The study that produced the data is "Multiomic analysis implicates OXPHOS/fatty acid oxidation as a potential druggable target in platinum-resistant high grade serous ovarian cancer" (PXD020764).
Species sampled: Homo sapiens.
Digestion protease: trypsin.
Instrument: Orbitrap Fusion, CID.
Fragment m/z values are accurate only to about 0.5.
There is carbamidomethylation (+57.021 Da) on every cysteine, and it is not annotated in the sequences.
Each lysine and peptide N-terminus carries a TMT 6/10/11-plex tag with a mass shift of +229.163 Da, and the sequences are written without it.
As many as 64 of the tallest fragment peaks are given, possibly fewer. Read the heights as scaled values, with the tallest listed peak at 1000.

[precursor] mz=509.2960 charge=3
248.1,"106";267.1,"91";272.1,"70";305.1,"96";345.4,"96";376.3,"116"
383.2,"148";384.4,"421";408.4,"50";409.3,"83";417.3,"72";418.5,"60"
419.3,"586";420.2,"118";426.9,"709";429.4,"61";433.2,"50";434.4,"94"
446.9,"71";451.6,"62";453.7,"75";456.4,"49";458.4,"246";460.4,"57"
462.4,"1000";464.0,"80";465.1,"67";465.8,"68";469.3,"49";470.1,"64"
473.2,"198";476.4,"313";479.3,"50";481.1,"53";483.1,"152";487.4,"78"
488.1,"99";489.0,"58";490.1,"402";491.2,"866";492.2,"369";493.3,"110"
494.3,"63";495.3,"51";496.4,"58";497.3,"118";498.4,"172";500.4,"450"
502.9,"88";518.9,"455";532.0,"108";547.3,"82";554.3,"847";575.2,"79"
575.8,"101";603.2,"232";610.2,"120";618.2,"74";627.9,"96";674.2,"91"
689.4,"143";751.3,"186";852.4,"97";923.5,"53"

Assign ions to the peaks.
y2 (272.1) | y7++ or y3 (419.3) | b6++ (426.9) | b7++ (462.4) | y4 (490.1) | a3 (491.2) | b8++ (518.9) | b9++ (554.3) | y5 (603.2) | b10++ (627.9) | y6 (674.2) | b5 (689.4) | b6 (852.4) | b7 (923.5)

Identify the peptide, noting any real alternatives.
* AAFVAYALAFPR	99%